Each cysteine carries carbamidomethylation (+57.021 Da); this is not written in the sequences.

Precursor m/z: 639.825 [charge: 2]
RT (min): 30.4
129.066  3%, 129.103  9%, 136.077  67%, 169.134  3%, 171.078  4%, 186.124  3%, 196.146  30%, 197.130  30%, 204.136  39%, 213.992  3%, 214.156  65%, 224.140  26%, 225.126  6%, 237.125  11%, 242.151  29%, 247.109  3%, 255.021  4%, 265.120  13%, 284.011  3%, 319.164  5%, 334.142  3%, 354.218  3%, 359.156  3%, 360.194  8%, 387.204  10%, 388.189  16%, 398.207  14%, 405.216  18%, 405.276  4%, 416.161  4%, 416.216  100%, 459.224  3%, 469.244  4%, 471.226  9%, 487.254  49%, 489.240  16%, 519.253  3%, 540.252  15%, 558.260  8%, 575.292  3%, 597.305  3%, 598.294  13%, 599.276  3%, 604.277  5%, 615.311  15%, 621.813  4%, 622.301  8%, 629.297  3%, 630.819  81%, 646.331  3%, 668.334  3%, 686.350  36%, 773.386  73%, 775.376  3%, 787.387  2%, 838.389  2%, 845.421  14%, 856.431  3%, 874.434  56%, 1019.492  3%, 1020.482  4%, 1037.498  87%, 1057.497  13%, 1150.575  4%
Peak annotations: {"129.10": "y1-H2O", "136.08": "immonium Y", "186.12": "y2-H2O", "204.14": "y2", "214.16": "a2", "224.14": "b2-H2O", "225.13": "b2-NH3", "237.13": "int YT-CO", "242.15": "b2", "247.11": "int YT-H2O", "265.12": "int YT", "319.16": "y3", "387.20": "b3-H2O", "388.19": "b3-NH3", "398.21": "y4-H2O", "405.22": "b3", "416.22": "y4", "469.24": "y5-H2O", "487.25": "y5", "489.24": "b4-NH3", "519.25": "y10^2+", "575.29": "b5-H2O", "597.31": "y6-H2O", "615.31": "y6", "630.82": "precursor-H2O^2+", "646.33": "b6-H2O", "668.33": "y7-H2O", "686.35": "y7", "773.39": "y8", "845.42": "b8-H2O", "874.43": "y9", "1019.49": "y10-H2O", "1037.50": "y10", "1057.50": "b10-H2O", "1150.58": "y11"}
Best match: QLYTSAQAPDGK, 0.99
Modified residues: none; Cleavages seen: 10 of 11; Protein: Noelin-2 (OLFM2, O95897); Residues: 32-43; Residues whose order the peaks leave open: G11-K12

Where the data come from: Sample from Homo sapiens. Ion dissociation was performed by HCD.